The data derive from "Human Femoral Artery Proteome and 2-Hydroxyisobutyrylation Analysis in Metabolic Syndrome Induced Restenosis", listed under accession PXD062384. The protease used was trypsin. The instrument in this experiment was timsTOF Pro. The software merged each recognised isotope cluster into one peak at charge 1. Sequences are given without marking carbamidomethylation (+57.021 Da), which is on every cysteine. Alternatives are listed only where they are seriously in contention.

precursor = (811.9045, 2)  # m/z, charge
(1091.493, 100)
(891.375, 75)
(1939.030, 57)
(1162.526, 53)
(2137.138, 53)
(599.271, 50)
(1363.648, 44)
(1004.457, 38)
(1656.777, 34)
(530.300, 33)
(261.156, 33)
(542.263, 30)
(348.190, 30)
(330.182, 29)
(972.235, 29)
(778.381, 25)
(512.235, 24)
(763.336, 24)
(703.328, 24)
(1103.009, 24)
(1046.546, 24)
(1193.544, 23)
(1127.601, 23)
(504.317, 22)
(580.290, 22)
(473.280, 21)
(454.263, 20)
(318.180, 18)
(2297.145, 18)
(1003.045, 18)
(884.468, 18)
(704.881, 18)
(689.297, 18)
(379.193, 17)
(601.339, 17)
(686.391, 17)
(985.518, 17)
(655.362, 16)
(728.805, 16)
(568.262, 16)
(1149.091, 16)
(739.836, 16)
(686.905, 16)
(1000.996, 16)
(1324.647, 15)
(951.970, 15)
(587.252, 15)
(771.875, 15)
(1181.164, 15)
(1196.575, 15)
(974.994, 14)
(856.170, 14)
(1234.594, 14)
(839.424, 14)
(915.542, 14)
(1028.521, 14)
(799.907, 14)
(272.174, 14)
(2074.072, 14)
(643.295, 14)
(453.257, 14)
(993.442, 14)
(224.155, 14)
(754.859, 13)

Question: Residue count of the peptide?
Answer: Residue count: 14.

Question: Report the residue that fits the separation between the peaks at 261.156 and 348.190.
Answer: Gap of 87.034 observed, consistent with residue mass 87.032 for serine (S).

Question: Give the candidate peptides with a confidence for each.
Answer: FISLASLEYSDYSK
How sure: 99%

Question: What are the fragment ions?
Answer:
- 261.156: b2
- 330.182: b3-H2O
- 348.190: b3
- 379.193: y3-H2O
- 512.235: y4
- 599.271: y5
- 601.339: b6-H2O
- 891.375: y7
- 1004.457: y8
- 1091.493: y9
- 1162.526: y10

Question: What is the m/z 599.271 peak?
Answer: The peak at m/z 599.271 is assigned to y5, which represents the last 5 residues (SDYSK), charge 1+.

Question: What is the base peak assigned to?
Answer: The ion at m/z 1091.493 is y9, corresponding to the last 9 residues (SLEYSDYSK), charge 1+.

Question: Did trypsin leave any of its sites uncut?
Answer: No site was missed.

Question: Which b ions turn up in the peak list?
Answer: b2 and b3.